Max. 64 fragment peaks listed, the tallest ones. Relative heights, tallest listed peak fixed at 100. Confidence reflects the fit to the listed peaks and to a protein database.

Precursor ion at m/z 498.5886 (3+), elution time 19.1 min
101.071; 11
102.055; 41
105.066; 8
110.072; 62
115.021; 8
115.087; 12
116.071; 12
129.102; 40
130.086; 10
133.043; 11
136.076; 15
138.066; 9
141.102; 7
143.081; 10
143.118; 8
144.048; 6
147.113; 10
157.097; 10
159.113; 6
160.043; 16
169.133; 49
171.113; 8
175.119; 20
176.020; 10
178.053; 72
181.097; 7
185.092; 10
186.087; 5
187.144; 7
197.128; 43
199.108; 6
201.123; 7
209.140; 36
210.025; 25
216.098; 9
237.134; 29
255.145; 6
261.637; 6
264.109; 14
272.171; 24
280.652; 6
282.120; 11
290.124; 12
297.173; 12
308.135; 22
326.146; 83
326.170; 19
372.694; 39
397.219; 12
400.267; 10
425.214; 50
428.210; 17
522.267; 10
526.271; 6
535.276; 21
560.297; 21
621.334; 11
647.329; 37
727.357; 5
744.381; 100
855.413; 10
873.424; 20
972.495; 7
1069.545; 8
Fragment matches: 175.119 = y1 +R, 272.171 = y2 +P, 400.267 = y3 +K, 560.297 = y4 +C[Carbamidomethyl], 280.652 = y4²⁺, 647.329 = y5 +S, 744.381 = y6 +P, 372.694 = y6²⁺, 873.424 = y7 +E, 972.495 = y8 +V, 1069.545 = y9 +P, 535.276 = y9²⁺, 326.146 = b3 +STH, 425.214 = b4 +V, 522.267 = b5 +P, 261.637 = b5²⁺, 621.334 = b6 +V, 255.145 = y2-NH3, 727.357 = y6-NH3, 855.413 = y7-H2O, 428.210 = y7-H2O²⁺, 526.271 = y9-H2O²⁺, 308.135 = b3-H2O, 397.219 = a4, 157.097 = internal PS-CO, 169.133 = internal VP-CO, 185.092 = internal PS, 197.128 = internal VP, 209.140 = internal HV-CO, 237.134 = internal HV, 326.170 = internal PVE, 102.055 = imm. E, 110.072 = imm. H, 133.043 = imm. C(cam)
Sequences that fit: {"STHVPVEPSC[Carbamidomethyl]KPR": "firm, 99%"}
PTMs: carbamidomethylation on C10 | Mass error: -1.1 ppm | Share of listed intensity explained: 69% | Cleavages seen: 10 of 12 | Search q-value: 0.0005 | Protein: GON domain-containing protein (A0A1I8G1P9) | Taxon: Macrostomum lignano | Neutral mass: 1492.744 Da

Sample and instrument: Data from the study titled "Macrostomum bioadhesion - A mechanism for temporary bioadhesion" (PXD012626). Biological source: Macrostomum lignano. Sample conditions: strain: DV1; material: adhesive footprints. The peptides come from proteins digested with trypsin. Spectra from Q Exactive, fragmentation method HCD.